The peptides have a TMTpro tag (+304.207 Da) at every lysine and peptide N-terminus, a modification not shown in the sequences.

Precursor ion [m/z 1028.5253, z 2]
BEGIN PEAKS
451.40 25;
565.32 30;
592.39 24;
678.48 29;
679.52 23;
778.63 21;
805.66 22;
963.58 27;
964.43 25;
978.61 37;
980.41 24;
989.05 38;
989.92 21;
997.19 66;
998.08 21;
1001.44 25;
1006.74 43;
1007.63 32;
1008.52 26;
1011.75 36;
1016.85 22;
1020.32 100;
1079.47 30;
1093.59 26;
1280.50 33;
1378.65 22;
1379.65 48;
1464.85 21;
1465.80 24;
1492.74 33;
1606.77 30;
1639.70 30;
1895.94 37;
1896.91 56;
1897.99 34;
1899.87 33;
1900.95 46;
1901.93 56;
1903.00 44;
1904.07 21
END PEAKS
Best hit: GDDEEWNEVLNK (0.90)
Elemental formula: C77[13C]14H140N18[15N]4O31 | Calculated mass: 2055.0406 Da | Explained intensity: 13% | Bond coverage: 4 of 11 | Source protein: RNA cytidine acetyltransferase (NAT10, Q9H0A0) | Location: 967-978 | Precursor neutral mass: 2055.036 Da
What each peak is:
ion	m/z
y1	451.40
y2	565.32
y3	678.48
y9	1464.85
b3	592.39
b9	1378.65
y9 M+1	1465.80

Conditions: The sample is from Homo sapiens. Experimental condition: strain: HEK293T; material: cultured cells; extract: AHA-labelled newly synthesized proteins, streptavidin enrichment. The digestion used trypsin. The measurements used Orbitrap Fusion Lumos as the mass spectrometer and CID for fragmentation. MS2 resolution: low (0.5 m/z tolerance).